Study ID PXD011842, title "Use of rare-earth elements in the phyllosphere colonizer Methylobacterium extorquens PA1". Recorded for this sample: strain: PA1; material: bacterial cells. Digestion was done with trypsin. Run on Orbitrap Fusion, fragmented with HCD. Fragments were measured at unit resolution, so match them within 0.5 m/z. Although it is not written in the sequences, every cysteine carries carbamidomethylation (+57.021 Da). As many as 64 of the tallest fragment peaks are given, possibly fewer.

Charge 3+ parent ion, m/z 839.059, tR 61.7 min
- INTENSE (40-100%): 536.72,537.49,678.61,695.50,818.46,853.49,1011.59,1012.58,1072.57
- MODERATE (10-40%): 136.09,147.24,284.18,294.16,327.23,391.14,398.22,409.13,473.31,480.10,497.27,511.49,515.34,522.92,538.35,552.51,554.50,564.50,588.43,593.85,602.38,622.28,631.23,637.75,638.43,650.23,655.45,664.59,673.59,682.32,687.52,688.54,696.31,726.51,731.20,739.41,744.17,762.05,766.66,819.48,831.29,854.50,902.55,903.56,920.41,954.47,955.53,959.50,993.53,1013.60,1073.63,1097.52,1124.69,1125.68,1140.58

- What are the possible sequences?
  VCHSPTGYGLMSTLGTSAGTQDFK (0.99)

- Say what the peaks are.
  y1 +K at 147.24; y2 +F at 294.16; y5 +TQD at 638.43; y6 +G at 695.50; y7 +A at 766.66; y8 +S at 853.49; y9 +T at 954.47; y10 +G at 1011.59; y11 +L at 1124.69; b6 at 682.32; b7 +G at 739.41; b8 +Y at 902.55; b9 +G at 959.50; b10 +L at 1072.57; b10^2 at 536.72; b11^2 +M at 602.38; y10-18 at 993.53; b13-18^2 at 687.52; b14-18^2 at 744.17; imm Y at 136.09; y8+i at 854.50; y9+i at 955.53; y10+i at 1012.58; b10+i at 1073.63; y11+i at 1125.68

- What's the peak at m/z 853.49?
  Assignment for m/z 853.49: y8, i.e. the last 8 residues (SAGTQDFK), charge 1+.

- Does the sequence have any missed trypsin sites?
  No missed sites.

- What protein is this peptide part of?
  Formate dehydrogenase subunit alpha (BK022_05315, A0A1S1P3A3), residues 376 to 399; the same sequence is also encoded elsewhere (other genes: 1).